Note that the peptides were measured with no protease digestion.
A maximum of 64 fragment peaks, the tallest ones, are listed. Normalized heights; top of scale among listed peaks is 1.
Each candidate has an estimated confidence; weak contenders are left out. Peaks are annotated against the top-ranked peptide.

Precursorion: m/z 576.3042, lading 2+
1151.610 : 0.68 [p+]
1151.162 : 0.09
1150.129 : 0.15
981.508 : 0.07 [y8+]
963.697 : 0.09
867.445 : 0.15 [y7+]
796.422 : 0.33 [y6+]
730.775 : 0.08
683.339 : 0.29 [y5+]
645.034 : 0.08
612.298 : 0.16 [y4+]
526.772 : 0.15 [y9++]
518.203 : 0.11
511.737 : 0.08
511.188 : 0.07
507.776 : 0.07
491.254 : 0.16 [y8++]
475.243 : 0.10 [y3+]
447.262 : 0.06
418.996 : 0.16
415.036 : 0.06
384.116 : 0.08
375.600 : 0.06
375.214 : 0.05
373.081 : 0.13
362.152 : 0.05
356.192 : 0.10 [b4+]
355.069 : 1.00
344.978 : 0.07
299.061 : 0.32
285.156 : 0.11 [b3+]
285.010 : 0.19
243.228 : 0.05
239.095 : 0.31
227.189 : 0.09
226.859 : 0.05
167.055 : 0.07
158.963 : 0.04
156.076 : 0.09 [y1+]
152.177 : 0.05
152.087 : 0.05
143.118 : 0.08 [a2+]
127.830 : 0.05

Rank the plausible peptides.
VANALAHRYH (confidence 0.99)

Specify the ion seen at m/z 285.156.
You are looking at b3+ at m/z 285.156, which corresponds to the first 3 residues (VAN), charge 1+.

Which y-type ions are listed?
y1, y3, y4, y5, y6, y7, y8 and y9.